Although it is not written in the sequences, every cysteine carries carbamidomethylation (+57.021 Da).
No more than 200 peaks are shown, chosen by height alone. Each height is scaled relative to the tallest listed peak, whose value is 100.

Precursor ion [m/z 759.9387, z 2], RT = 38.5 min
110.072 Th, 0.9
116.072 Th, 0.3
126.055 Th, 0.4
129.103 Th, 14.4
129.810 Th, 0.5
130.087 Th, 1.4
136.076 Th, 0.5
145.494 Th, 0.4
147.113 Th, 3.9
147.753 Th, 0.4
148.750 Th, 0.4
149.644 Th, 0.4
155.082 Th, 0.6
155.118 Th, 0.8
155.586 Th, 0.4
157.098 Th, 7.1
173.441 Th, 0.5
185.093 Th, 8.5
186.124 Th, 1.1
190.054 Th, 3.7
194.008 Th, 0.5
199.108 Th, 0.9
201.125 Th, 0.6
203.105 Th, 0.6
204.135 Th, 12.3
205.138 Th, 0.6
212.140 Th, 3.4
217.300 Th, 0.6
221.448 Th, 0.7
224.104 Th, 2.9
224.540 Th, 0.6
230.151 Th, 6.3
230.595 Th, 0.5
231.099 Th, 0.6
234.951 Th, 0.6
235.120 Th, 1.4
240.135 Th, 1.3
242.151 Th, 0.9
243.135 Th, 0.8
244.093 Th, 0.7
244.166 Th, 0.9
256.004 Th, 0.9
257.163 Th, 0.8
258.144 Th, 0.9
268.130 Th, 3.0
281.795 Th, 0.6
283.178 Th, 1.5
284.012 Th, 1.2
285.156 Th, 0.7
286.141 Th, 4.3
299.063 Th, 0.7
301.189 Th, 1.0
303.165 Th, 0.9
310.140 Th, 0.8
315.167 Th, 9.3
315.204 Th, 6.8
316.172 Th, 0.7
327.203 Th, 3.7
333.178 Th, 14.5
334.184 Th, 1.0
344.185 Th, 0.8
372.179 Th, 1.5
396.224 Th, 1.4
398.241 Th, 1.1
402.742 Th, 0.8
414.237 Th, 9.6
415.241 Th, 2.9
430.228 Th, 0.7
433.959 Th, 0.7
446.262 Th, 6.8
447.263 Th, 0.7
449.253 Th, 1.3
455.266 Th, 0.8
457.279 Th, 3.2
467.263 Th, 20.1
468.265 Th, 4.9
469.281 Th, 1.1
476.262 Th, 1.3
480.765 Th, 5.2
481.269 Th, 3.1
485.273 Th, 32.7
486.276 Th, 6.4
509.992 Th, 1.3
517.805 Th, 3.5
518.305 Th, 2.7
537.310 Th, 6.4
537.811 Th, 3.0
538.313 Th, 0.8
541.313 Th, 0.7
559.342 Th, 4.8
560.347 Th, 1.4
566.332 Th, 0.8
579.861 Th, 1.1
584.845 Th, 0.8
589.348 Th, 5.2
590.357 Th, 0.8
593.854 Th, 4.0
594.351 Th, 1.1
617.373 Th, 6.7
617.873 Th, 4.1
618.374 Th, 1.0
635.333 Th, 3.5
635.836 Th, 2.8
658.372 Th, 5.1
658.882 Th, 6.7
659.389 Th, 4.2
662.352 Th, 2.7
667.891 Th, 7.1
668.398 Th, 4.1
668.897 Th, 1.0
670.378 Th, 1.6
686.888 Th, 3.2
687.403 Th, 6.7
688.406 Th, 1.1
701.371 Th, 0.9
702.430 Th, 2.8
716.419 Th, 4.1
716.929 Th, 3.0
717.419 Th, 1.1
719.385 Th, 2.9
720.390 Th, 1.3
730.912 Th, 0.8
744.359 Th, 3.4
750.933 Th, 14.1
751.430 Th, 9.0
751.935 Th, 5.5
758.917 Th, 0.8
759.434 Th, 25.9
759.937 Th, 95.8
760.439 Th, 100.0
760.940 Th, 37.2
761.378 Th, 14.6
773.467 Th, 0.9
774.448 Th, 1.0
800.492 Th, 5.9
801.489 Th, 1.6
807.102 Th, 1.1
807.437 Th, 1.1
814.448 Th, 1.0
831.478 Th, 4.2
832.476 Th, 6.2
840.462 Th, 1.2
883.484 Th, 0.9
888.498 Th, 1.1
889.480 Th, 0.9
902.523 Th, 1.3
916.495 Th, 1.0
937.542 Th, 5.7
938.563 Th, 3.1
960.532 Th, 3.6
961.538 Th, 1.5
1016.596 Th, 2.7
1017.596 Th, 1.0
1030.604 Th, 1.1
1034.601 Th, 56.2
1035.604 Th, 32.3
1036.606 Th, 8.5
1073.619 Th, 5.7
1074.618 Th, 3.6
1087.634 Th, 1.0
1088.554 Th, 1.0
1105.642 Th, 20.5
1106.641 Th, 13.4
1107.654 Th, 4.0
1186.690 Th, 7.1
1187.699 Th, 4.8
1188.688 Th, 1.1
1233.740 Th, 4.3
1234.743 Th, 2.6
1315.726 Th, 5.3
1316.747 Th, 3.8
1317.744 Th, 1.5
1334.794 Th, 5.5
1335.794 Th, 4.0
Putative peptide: SPTKAPHLQLIEGK, secure, 99%
PTMs: none; Theoretical neutral mass: 1517.8566 Da; Intensity explained: 86%; Bond coverage: 13 of 13; From protein: Band 4.1-like protein 2 (EPB41L2, O43491); Protein positions: 598-611; Taxon: Homo sapiens; Order not fixed by the main ion series: none
Annotation: parent++ isotope 760.439, parent++ 759.937, y9+ 1034.601, parent++ 2nd isotope 760.940, b5+ 485.273, y9+ isotope 1035.604, y10+ 1105.642, b5-H2O+ 467.263, y3+ 333.178, y1-H2O+ 129.103, parent-H2O++ 750.933, y10+ isotope 1106.641, y2+ 204.135, b4+ 414.237, y3-H2O+ 315.167, parent-H2O++ isotope 751.430, y9+ 2nd isotope 1036.606, b2+ 185.093, b11+ 1186.690, a2+ 157.098, y12++ 667.891, y4+ 446.262, y11++ 617.373, y12-H2O++ 658.882, y6+ 687.403, b10++ 537.310, b5+ isotope 486.276, TK internal 230.151, b8+ 832.476, y7+ 800.492, y8+ 937.542, b10+ 1073.619, parent-H2O++ 2nd isotope 751.935, y12+ 1334.794, b12+ 1315.726, PHLQL internal 589.348, b9++ 480.765, b12++ 658.372, b5-H2O+ isotope 468.265, b11+ isotope 1187.699, y5+ 559.342, b3+ 286.141, y11+ 1233.740, y12-H2O++ isotope 659.389, y11++ isotope 617.873, y13++ 716.419, y12++ isotope 668.398, b11++ 593.854, y10+ 2nd isotope 1107.654, y12+ isotope 1335.794, y1+ 147.113, y12-H2O+ 1316.747, PTK internal 327.203, b9+ 960.532, b10+ isotope 1074.618, y9++ 517.805, TK-H2O internal 212.140, b13++ 686.888, a5+ 457.279, b9++ isotope 481.269, b10++ isotope 537.811, b3-H2O+ 268.130, b4+ isotope 415.241, b7+ 719.385, PHLQLI internal 702.430, y9++ isotope 518.305, y9-H2O+ 1016.596, y11+ isotope 1234.743, y6-NH3+ 670.378, y7+ isotope 801.489, y12-H2O+ isotope 1317.744, b9+ isotope 961.538, TKA-H2O internal 283.178, y1-NH3+ 130.087, y5+ isotope 560.347, b4-H2O+ 396.224, PH internal 235.120, PHLQ internal 476.262, b7+ isotope 720.390, y6+ isotope 688.406, PTKA internal 398.241, y2-H2O+ 186.124, y8++ 469.281, b11++ isotope 594.351, y12++ 2nd isotope 668.897, y3+ isotope 334.184, b8-H2O+ 814.448, y10-H2O+ 1087.634, y9-H2O+ isotope 1017.596, TKA internal 301.189, y11++ 2nd isotope 618.374, b7-H2O+ 701.371, LQ internal 242.151, immonium H 110.072, a3+ 258.144, PT internal 199.108, b10++ 2nd isotope 538.313, b11-H2O++ 584.845, IE internal 243.135, PHLQL internal isotope 590.357, y4+ isotope 447.263, y3-H2O+ isotope 316.172, y2+ isotope 205.138

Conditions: The sample derives from Homo sapiens. Proteolysis was carried out with trypsin. Spectra were acquired by HCD fragmentation.